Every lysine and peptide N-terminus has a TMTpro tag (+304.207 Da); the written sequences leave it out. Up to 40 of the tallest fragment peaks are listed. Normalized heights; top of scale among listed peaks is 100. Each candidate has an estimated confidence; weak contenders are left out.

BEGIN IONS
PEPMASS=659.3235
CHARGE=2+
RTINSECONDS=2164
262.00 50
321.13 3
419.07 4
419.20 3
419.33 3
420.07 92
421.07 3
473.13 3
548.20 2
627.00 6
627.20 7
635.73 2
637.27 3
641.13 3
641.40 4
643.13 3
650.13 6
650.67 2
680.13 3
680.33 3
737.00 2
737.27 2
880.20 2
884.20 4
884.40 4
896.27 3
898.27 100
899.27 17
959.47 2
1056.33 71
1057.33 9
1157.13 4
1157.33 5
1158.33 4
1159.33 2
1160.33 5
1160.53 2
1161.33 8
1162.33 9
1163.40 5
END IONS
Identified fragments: 262.00 [y2 +SR] | 898.27 [y8] | 420.07 [b1 +D] | 680.33 [b3 +PY] | 737.27 [b4 +G] | 884.20 [b5 +F] | 1056.33 [b7 +GD] | 880.20 [y8-H2O] | 421.07 [b1 isotope] | 899.27 [y8 isotope] | 1057.33 [b7 isotope]
Peptide matches: {"DPYGFGDSR": 0.95}
Modifications: only the fixed ones
Share of listed intensity explained: 76%
Bonds covered: 5 of 8
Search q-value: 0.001
Protein: Nuclear receptor coactivator 5 (NCOA5, Q9HCD5)
Position in protein: 14-22
Taxon: Homo sapiens
Precursor neutral mass: 1316.632 Da

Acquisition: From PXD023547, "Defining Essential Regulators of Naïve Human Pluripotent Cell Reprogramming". Source organism: Homo sapiens. Recorded for this sample: material: pluripotent stem cell chromatin; extract: anti-PCGF3+5 chromatin immunoprecipitation (RIME). Cleavage enzyme: trypsin. Acquisition: CID on Orbitrap Fusion Lumos. Fragment tolerance: 0.5 m/z.